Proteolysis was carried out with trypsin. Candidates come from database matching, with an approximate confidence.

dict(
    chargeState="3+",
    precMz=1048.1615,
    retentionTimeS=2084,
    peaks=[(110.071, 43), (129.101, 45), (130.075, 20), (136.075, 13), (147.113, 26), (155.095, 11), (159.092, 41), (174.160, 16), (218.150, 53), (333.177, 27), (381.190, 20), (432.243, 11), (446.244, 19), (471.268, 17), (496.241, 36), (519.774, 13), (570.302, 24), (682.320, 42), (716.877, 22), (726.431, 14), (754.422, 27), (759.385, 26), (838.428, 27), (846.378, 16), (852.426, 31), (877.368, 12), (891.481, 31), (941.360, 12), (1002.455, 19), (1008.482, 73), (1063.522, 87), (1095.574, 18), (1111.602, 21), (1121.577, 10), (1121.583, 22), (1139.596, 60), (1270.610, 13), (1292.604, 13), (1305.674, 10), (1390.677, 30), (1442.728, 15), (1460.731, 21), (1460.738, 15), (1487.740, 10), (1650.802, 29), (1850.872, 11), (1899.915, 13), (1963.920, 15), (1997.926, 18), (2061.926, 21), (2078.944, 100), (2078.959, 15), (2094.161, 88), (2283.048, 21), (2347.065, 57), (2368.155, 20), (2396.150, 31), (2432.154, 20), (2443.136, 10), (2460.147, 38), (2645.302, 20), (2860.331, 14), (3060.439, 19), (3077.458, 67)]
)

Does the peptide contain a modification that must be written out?
Yes, the following: oxidation on M16.

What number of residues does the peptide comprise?
27 residues in total.

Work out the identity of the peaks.
m/z 147.113: y1 +K
m/z 218.150: y2 +A
m/z 333.177: y3 +D
m/z 496.241: y4 +Y
m/z 682.320: y5 +W
m/z 852.426: y7 +GL
m/z 1063.522: y9 +PN
m/z 471.268: b4
m/z 754.422: b7 +PSV
m/z 891.481: b8 +H
m/z 446.244: b8²⁺
m/z 519.774: b9²⁺ +F
m/z 1139.596: b10 +T
m/z 570.302: b10²⁺
m/z 1460.738: b13 +PSH
m/z 759.385: b14²⁺ +G
m/z 1850.872: b16 +WM(ox)
m/z 129.101: y1-H2O
m/z 1121.583: b10-H2O
m/z 1305.674: b12-H2O
m/z 1442.728: b13-H2O
m/z 2061.926: b18-H2O
m/z 2443.136: b22-H2O
m/z 726.431: a7
m/z 1111.602: a10
m/z 110.071: H immonium
m/z 136.075: Y immonium
m/z 159.092: W immonium

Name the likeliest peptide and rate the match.
1. SLNRPSVHFTPSHGWM(ox)NDPNGLWYDAK | very likely, 90%
2. SLNRPSVHFTPSHGW(ox)MNDPNGLWYDAK | long shot, 5%

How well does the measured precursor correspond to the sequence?
The theoretical value, m/z 1048.1578, yields a relative error of +3.5 ppm.